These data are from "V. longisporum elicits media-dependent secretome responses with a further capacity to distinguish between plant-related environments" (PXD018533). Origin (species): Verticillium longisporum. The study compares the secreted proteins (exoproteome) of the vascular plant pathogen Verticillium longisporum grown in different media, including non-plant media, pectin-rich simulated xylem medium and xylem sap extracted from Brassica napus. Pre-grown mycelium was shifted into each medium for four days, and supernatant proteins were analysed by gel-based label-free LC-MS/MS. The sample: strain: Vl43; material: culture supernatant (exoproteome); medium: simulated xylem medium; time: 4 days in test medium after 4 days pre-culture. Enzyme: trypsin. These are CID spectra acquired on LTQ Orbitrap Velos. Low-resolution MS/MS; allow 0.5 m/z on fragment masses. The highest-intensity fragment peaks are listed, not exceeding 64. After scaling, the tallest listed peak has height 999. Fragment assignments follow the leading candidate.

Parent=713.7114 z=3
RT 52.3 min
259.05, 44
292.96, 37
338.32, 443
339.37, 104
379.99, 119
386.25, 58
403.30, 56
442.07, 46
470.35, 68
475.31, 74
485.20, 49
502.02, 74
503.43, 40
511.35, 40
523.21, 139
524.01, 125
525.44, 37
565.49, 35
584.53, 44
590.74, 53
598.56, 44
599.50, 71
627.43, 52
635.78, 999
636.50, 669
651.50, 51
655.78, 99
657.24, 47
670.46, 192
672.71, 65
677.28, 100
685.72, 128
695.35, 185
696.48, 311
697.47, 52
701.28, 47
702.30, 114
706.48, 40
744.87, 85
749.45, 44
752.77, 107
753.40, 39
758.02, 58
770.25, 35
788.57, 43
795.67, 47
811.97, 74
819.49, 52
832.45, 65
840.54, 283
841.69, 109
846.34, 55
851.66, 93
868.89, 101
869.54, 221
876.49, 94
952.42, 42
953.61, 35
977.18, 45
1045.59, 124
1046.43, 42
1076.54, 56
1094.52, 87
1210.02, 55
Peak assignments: 706.48 (y6); 1045.59 (y9); 523.21 (y9++); 635.78 (y11++); 685.72 (y12++); 811.97 (y15++); 840.54 (y16++); 977.18 (y19++); 869.54 (b10); 1094.52 (b12); 752.77 (b16++); 695.35 (b8-H2O); 1076.54 (b12-H2O); 1046.43 (y9 isotope)
Proposed peptides:
1. DATTAGPVGVPQPQNAISIFR [90%]
PTMs: none; Chemical formula: C94H151N27O30; Calculated mass: 2138.1120 Da; Explained intensity: 36%; Neutral mass: 2138.112 Da; Stretches of unproven order: D1-A2, T3-A5, P7-G9, P11-Q12, P13-N15, I17-R21